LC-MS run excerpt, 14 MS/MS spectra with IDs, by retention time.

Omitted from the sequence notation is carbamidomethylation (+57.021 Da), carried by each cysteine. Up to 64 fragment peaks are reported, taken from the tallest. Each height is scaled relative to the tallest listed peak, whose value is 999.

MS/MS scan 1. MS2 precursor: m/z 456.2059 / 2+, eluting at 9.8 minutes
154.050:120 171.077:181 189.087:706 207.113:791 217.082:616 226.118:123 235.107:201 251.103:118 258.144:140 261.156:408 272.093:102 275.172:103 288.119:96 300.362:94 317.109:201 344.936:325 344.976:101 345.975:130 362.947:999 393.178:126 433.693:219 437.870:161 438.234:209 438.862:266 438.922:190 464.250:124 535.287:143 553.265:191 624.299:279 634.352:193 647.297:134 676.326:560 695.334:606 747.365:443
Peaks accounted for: 275.17 y2, 438.23 y3, 553.27 y4, 624.30 y5, 695.33 y6, 217.08 b2, 288.12 b3, 258.14 y2-NH3, 189.09 a2
Call: SEAADYQK
Estimated confidence: probable
Mods: none

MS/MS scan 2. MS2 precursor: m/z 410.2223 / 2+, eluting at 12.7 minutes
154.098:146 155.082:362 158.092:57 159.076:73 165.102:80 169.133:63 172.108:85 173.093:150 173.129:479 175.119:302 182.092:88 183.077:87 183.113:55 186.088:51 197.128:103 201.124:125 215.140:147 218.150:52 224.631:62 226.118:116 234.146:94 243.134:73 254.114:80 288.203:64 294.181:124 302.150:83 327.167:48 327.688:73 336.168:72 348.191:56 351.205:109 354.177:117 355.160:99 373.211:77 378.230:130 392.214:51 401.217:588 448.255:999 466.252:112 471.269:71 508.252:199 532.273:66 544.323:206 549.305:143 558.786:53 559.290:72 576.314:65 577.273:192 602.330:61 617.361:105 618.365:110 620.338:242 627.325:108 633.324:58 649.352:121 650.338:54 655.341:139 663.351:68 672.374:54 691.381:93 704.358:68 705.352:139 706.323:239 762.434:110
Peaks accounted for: 294.18 y2, 351.21 y3, 448.26 y4, 224.63 y4²⁺, 549.31 y5, 620.34 y6, 691.38 y7, 532.27 y5-NH3, 602.33 y6-H2O, 182.09 b2-H2O, 183.08 b2-NH3, 254.11 b3-NH3, 354.18 b4-H2O, 355.16 b4-NH3, 508.25 b6-H2O, 172.11 a2, 401.22 precursor-H2O²⁺, 302.15 internal PGF, 327.17 internal ATPG
Call: QAATPGFK
Estimated confidence: confident
Mods: none

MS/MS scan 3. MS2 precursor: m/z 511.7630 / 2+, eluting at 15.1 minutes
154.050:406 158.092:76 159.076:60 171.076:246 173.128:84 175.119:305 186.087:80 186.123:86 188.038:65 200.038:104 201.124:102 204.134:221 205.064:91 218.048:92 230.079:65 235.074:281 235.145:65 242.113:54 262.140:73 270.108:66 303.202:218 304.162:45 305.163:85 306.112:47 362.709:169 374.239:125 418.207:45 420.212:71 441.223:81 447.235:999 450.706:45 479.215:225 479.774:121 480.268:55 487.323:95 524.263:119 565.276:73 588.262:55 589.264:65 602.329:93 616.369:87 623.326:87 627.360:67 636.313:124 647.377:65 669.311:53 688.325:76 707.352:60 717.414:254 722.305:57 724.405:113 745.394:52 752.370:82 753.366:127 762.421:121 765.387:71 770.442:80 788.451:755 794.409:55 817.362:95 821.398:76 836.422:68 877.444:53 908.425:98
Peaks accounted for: 303.20 y3, 374.24 y4, 487.32 y5, 616.37 y6, 717.41 y7, 788.45 y8, 235.07 b2, 306.11 b3, 770.44 y8-H2O, 171.08 b2-CH4SO, 242.11 b3-CH4SO
Call: SM[Oxidation]ATEIAGVK
Estimated confidence: confident
Mods: oxidation on M2

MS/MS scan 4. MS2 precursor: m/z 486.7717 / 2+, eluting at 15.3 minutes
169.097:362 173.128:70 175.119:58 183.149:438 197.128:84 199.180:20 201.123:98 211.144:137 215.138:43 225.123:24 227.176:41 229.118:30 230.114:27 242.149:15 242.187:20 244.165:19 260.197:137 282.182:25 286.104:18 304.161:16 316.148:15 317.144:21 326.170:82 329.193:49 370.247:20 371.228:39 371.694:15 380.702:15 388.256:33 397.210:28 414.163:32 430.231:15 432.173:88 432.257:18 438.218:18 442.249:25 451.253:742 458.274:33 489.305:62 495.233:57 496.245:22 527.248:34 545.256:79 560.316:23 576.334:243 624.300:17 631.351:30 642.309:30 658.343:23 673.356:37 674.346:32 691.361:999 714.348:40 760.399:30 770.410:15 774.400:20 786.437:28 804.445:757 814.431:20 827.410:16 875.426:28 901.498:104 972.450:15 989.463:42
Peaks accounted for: 260.20 y2, 388.26 y3, 489.31 y4, 576.33 y5, 691.36 y6, 804.45 y7, 901.50 y8, 451.25 y8²⁺, 169.10 b2, 282.18 b3, 397.21 b4, 242.19 y2-H2O, 370.25 y3-H2O, 371.23 y3-NH3, 673.36 y6-H2O, 786.44 y7-H2O, 442.25 y8-H2O²⁺, 183.15 internal PI-CO, 201.12 internal ID-CO, 211.14 internal PI, 229.12 internal ID, 230.11 internal TQ, 242.15 internal QL, 316.15 internal IDS, 317.14 internal STQ, 326.17 internal PID, 430.23 internal STQL, 432.17 internal DSTQ, 642.31 internal PIDSTQ
Call: APIDSTQLK
Estimated confidence: confident
Mods: none

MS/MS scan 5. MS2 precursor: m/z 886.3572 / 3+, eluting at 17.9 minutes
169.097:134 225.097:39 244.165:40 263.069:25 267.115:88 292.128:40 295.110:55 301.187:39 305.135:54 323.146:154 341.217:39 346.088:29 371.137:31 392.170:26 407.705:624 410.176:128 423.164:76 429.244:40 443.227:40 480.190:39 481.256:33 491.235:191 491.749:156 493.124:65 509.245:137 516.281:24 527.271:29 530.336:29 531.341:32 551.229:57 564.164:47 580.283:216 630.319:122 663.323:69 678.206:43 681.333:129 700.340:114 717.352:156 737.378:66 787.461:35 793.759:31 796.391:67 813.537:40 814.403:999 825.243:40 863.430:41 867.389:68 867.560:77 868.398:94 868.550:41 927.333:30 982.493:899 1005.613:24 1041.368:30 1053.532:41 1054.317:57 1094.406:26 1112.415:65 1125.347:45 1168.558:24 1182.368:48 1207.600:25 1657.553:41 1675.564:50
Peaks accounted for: 244.17 y2, 301.19 y3, 429.24 y5, 516.28 y6, 630.32 y8, 717.35 y9, 814.40 y10, 407.71 y10²⁺, 443.23 y11²⁺, 982.49 y12, 491.75 y12²⁺, 1053.53 y13, 527.27 y13²⁺, 1168.56 y14, 295.11 b2, 423.16 b3, 480.19 b4, 551.23 b5, 927.33 b9, 1041.37 b11, 1112.42 b12, 1675.56 b17, 796.39 y10-H2O, 1094.41 b12-H2O, 1657.55 b17-H2O, 267.12 a2, 169.10 internal AP, 263.07 internal DM[Oxidation], 292.13 internal YQ, 346.09 internal DDD, 493.12 internal M[Oxidation]DDD
Call: MYQGAGGDM[Oxidation]GGAM[Oxidation]DDDAPAPSGGSGAGPK
Estimated confidence: confident
Mods: oxidation on M9 and oxidation on M13

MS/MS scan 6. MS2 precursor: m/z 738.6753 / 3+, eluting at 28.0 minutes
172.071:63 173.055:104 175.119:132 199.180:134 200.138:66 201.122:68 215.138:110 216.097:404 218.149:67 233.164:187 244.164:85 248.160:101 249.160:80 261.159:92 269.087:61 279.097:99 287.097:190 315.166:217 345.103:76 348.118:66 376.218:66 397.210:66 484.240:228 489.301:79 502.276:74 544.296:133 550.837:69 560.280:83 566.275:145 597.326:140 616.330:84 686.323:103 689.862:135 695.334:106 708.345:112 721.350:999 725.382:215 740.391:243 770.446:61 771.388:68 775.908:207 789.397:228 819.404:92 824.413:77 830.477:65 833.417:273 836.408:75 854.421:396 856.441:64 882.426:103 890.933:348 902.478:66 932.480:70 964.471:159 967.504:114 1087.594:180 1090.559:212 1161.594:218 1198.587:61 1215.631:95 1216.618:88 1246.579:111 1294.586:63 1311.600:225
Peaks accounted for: 218.15 y2, 616.33 y11²⁺, 689.86 y12²⁺, 740.39 y13²⁺, 775.91 y14²⁺, 833.42 y15²⁺, 890.93 y16²⁺, 964.47 y17²⁺, 173.06 b2, 287.10 b3, 200.14 y2-H2O, 201.12 y2-NH3, 315.17 y3-NH3, 824.41 y15-H2O²⁺, 882.43 y16-NH3²⁺, 269.09 b3-H2O
Call: DGNFDDATFNRPQGLAYNAK
Estimated confidence: probable
Mods: none

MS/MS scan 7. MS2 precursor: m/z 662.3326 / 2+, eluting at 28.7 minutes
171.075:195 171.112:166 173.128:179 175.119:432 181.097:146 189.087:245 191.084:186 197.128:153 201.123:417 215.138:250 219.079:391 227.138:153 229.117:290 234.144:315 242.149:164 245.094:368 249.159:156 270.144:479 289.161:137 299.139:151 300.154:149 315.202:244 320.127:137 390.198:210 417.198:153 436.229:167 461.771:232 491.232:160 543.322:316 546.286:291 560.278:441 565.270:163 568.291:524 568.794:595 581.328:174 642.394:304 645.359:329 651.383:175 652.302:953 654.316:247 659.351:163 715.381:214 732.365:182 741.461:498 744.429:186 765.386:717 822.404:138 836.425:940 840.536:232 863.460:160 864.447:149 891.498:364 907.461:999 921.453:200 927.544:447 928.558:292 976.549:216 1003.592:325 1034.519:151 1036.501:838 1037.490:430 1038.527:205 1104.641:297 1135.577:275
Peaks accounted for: 175.12 y1, 289.16 y2, 436.23 y3, 565.27 y4, 652.30 y5, 765.39 y6, 836.43 y7, 907.46 y8, 1036.50 y9, 1135.58 y10, 568.29 y10²⁺, 189.09 b2, 417.20 b4, 171.08 b2-H2O, 270.14 b3-H2O, 300.15 internal VEA, 568.79 y10²⁺ isotope
Call: STVEAAISEFNR
Estimated confidence: confident
Mods: none

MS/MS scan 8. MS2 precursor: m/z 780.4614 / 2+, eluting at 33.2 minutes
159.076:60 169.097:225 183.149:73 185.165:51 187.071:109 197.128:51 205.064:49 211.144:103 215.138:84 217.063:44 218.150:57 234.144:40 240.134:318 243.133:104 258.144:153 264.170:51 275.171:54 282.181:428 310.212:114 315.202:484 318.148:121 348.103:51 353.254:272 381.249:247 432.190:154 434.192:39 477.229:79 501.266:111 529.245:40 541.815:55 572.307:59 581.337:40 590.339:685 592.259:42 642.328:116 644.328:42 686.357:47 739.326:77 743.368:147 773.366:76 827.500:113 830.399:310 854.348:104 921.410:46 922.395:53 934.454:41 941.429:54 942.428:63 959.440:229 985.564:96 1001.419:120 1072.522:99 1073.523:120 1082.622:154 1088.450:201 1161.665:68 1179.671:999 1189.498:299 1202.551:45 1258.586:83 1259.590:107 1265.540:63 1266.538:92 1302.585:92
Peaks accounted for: 234.14 y2, 827.50 y8, 985.56 y10, 1082.62 y11, 541.82 y11²⁺, 1179.67 y12, 590.34 y12²⁺, 169.10 b2, 282.18 b3, 381.25 b4, 1161.67 y12-H2O, 581.34 y12-H2O²⁺, 264.17 b3-H2O, 353.25 a4, 310.21 internal PLV
Call: APLVPPGTPVVNALSK
Estimated confidence: probable
Mods: none

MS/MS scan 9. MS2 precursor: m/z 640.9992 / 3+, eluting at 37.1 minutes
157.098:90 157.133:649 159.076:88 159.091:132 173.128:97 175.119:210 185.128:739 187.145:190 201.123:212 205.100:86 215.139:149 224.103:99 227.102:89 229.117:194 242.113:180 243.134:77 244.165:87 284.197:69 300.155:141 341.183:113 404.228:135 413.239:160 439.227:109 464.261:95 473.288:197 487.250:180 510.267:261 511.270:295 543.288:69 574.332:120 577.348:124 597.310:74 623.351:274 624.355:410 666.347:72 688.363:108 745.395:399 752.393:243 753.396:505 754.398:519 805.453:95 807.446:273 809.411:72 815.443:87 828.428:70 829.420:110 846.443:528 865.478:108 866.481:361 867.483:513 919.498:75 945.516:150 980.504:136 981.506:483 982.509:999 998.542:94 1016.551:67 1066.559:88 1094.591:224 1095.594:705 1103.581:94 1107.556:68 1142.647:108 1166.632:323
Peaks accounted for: 175.12 y1, 597.31 y5, 807.45 y7, 404.23 y7²⁺, 1107.56 y10, 809.41 b15²⁺
Call: FPEVLDINGEPLHVGER
Estimated confidence: probable
Mods: none

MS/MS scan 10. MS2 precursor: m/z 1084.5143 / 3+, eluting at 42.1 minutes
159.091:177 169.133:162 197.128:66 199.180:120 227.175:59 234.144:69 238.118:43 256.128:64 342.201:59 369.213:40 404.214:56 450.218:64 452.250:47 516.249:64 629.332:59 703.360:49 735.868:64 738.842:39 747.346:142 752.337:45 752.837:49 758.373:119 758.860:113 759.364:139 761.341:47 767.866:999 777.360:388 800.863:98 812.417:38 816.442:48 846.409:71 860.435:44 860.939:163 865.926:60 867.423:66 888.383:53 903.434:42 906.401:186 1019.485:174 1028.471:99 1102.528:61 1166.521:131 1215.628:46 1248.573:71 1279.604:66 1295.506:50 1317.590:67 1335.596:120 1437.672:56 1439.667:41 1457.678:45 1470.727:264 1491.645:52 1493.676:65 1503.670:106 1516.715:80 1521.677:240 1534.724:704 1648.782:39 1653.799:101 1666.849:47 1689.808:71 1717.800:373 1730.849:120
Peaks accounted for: 234.14 y2, 450.22 y4, 777.36 y7, 906.40 y8, 1019.49 y9, 1166.52 y10, 1279.60 y11, 1437.67 y13, 1534.72 y14, 767.87 y14²⁺, 1730.85 y16, 865.93 y16²⁺, 227.18 b2, 342.20 b3, 846.41 b7, 903.43 b8, 1248.57 b11, 1335.60 b12, 1521.68 b13, 761.34 b13²⁺, 1717.80 b15, 888.38 y8-H2O, 1102.53 y10-CH4SO, 1470.73 y14-CH4SO, 1516.72 y14-H2O, 735.87 y14-CH4SO²⁺, 758.86 y14-H2O²⁺, 1666.85 y16-CH4SO, 1317.59 b12-H2O, 1457.68 b13-CH4SO, 1503.67 b13-H2O, 752.34 b13-H2O²⁺, 800.86 b14-H2O²⁺, 1653.80 b15-CH4SO, 199.18 a2, 1493.68 a13, 1689.81 a15, 169.13 internal PV-CO, 197.13 internal PV, 238.12 internal GPT-H2O, 256.13 internal GPT, 369.21 internal PGTL, 452.25 internal PVPGT, 516.25 internal PGTLM[Oxidation], 629.33 internal PGTLM[Oxidation]I, 159.09 imm(W), 752.84 b13-H2O²⁺ isotope, 759.36 y14-H2O²⁺ isotope
Call: LIDYGFHGPTM[Oxidation]SWPVPGTLM[Oxidation]IEPTESESK
Estimated confidence: confident
Mods: oxidation on M11 and oxidation on M20

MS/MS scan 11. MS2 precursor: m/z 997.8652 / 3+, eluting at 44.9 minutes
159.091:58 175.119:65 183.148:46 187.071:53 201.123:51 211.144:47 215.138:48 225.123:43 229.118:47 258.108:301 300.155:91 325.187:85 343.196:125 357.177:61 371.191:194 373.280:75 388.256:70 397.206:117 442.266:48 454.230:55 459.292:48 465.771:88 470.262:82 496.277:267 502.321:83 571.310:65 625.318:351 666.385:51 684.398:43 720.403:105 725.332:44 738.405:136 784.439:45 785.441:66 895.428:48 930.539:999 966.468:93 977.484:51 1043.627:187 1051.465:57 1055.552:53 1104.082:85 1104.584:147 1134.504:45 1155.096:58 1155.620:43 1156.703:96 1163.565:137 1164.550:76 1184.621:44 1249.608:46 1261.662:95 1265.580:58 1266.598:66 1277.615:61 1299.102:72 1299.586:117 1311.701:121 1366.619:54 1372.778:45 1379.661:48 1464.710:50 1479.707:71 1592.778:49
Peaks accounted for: 388.26 y4, 459.29 y5, 720.40 y7, 930.54 y9, 465.77 y9²⁺, 1043.63 y10, 1156.70 y11, 1372.78 y13, 1055.55 y20²⁺, 1104.08 y21²⁺, 1261.66 y24²⁺, 187.07 b2, 258.11 b3, 371.19 b4, 470.26 b5, 571.31 b6, 684.40 b7, 785.44 b8, 201.12 y2-NH3, 442.27 y5-NH3, 666.39 b7-H2O, 966.47 b19-NH3²⁺, 1184.62 b23-H2O²⁺, 343.20 a4, 183.15 internal LP-CO, 211.14 internal LP, 215.14 internal TL, 300.16 internal DAI, 325.19 internal PIN, 1104.58 y21²⁺ isotope
Call: ADAIVTLTPHQGQEASSELLPINFAGLAK
Estimated confidence: confident
Mods: none

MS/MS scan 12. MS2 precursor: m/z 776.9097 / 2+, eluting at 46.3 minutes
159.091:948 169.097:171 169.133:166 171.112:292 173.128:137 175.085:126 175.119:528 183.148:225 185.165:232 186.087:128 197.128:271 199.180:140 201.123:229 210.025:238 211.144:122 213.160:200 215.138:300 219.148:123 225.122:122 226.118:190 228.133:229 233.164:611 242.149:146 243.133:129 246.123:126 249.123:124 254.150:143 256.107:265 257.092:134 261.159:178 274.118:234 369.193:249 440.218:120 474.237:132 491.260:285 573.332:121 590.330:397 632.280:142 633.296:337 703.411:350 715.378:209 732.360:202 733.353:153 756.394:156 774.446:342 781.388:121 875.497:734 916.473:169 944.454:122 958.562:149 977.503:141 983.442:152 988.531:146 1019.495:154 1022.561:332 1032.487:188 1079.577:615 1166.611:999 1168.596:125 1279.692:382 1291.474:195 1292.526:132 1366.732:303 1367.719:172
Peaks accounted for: 175.12 y1, 491.26 y5, 590.33 y6, 703.41 y7, 774.45 y8, 875.50 y9, 1022.56 y10, 1079.58 y11, 1166.61 y12, 1279.69 y13, 1366.73 y14, 274.12 b2, 474.24 b4, 256.11 b2-H2O, 369.19 b3-H2O, 246.12 a2, 173.13 internal SL-CO, 185.17 internal LV-CO, 201.12 internal SL, 213.16 internal LV, 249.12 internal FT, 159.09 imm(W)
Call: WSLSGFTALVTGGTR
Estimated confidence: confident
Mods: none

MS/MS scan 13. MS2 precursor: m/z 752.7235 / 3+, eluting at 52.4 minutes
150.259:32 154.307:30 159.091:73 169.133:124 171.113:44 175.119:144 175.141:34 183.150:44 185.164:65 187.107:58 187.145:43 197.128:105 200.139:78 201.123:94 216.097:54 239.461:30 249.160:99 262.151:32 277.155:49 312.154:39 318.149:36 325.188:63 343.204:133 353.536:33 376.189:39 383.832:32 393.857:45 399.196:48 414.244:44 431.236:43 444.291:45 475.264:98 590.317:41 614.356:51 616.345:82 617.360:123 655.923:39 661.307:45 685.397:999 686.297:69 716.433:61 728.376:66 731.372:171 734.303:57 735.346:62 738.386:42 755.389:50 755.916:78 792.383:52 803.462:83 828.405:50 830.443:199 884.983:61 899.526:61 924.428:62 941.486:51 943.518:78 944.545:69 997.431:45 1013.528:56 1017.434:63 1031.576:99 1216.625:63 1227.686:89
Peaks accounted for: 175.12 y1, 262.15 y2, 475.26 y4, 685.40 y6, 343.20 y6²⁺, 899.53 y8, 1216.63 y11, 277.16 b2, 828.41 b7, 941.49 b8, 249.16 a2, 318.15 internal LM[Oxidation]G, 325.19 internal PLN, 431.24 internal LM[Oxidation]GL
Call: YLSFLM[Oxidation]GLVDSDTLPLNVSR
Estimated confidence: probable
Mods: oxidation on M6
Likely interfering peptide: M[Oxidation]PTFFETFPVVLVDGDGIVR/3 at m/z 752.39, with 444.29 y4, 616.35 y6, 731.37 y7, 830.44 y8, 943.52 y9, 1017.43 b8

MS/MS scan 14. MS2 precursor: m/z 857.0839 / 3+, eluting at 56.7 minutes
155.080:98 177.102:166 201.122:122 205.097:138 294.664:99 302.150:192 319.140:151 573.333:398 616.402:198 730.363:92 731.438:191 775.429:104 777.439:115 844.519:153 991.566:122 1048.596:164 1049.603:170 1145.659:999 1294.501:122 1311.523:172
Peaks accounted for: 616.40 y6, 731.44 y7, 844.52 y8, 991.57 y9, 1048.60 y10, 1145.66 y11, 573.33 y11²⁺, 205.10 b2, 319.14 b3, 1311.52 b12, 1294.50 b12-NH3, 177.10 a2, 155.08 internal PG, 201.12 internal SI, 302.15 internal PGF, 1049.60 y10 isotope
Call: GFNFDTEDGDNVLPGFLDSIVGIK
Estimated confidence: probable
Mods: none

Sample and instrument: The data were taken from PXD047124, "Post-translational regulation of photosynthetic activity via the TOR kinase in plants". The sample was taken from Nicotiana benthamiana. Agroinfiltrated leaves; biotin-labelled proteins enriched on streptavidin beads, or GFP-fusions immunoprecipitated with anti-GFP nanobody beads; on-bead or S-trap trypsin digestion; C18 nanoLC, Q Exactive Plus positive mode, top-10 DDA. Conditions of this sample: material: leaf; treatment: biotin labelling; time: 2 h; extract: streptavidin enrichment of biotinylated proteins. Proteins were cut into peptides with trypsin. Fragmentation | HCD.